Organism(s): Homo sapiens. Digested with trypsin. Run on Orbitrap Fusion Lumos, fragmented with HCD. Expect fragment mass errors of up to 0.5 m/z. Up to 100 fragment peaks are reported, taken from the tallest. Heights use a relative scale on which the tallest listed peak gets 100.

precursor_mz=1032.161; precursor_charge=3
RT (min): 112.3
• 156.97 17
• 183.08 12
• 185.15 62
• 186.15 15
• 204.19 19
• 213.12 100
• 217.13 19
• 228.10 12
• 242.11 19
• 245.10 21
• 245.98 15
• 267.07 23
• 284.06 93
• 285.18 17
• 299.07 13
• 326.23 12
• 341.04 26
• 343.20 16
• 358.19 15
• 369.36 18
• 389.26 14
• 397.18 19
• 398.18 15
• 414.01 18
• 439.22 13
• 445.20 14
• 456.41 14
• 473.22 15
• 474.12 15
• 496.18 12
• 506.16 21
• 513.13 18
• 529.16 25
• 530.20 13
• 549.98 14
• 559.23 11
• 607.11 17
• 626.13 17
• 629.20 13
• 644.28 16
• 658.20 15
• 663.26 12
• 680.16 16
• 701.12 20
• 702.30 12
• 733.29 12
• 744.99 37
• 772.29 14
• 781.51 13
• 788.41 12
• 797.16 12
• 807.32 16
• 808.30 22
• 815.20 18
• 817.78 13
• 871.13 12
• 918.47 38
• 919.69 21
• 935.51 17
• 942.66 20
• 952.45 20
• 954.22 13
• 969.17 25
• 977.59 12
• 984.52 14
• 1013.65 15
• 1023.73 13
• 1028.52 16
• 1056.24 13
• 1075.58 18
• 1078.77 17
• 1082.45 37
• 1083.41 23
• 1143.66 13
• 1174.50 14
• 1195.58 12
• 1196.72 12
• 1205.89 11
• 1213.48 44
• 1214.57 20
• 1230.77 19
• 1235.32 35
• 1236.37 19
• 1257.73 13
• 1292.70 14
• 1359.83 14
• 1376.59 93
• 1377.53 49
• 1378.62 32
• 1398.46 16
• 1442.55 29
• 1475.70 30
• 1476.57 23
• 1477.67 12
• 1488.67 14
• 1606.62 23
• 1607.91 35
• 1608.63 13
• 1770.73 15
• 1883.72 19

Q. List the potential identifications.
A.
* IVAINDPFIDLNYMVYMFQYDSTHGK (99%)

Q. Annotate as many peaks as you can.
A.
- b2, 213.12
- y11, 1376.59
- b3, 284.06
- a2, 185.15
- y11 M+1, 1377.53
- y10, 1213.48
- b13++, 744.99
- y9, 1082.45
- y20++, 1235.32
- y12, 1475.70
- y3, 341.04
- y5, 529.16
- y13, 1606.62
- y9 M+1, 1083.41
- y12 M+1, 1476.57
- y10 M+1, 1214.57
- y15++, 942.66
- y2, 204.19
- b4, 397.18
- y15, 1883.72
- y8, 935.51
- y6, 644.28
- y7, 807.32
- b13, 1488.67
- y21++, 1292.70

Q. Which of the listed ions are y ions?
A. y2, y3, y5, y6, y7, y8, y9, y10, y11, y12, y13, y15, y20 and y21.

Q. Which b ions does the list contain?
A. b2, b3, b4 and b13.

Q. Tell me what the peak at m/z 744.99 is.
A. Peak m/z 744.99 -> b13++: the first 13 residues (IVAINDPFIDLNY), charge 2+.